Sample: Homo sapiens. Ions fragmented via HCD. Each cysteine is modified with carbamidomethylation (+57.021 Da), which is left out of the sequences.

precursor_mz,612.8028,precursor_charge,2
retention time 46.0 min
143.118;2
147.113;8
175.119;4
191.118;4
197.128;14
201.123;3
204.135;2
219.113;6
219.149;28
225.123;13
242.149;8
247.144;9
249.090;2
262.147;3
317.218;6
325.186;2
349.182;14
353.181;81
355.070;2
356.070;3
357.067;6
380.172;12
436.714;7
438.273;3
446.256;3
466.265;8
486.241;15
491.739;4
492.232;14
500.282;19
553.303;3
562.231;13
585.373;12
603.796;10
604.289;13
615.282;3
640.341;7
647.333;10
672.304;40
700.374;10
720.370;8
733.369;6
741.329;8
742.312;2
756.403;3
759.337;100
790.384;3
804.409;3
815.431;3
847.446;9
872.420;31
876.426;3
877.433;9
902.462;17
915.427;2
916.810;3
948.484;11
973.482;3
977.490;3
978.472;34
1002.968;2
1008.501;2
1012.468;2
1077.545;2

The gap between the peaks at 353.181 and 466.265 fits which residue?
The residue mass of leucine or isoleucine (L/I) is 113.084, which matches the gap of 113.084.

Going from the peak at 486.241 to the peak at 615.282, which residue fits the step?
The gap equals 129.041 and corresponds to glutamate (E), which has a residue mass of 129.043.

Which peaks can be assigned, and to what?
y1+ +R 175.12
y2+ +S 262.15
y3+ +S 349.18
y4+ +H 486.24
y5+ +E 615.28
y6+ +G 672.30
y7+ +S 759.34
y7++ 380.17
y8+ +I 872.42
y8++ 436.71
b2+ +[Gln->pyro-Glu]-QL 225.12
b3+ +Q 353.18
b4+ +I 466.27
b8+ 876.43
y7-H2O+ 741.33
y7-NH3+ 742.31
y9-H2O++ 491.74
y9-NH3++ 492.23
a2+ 197.13
a3+ 325.19
a4+ 438.27
prec-H2O++ 603.80
prec-NH3++ 604.29
IS internal 201.12
LQ internal 242.15

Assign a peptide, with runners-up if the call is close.
1. [Gln->pyro-Glu]-QLQISGEHSSR [confident]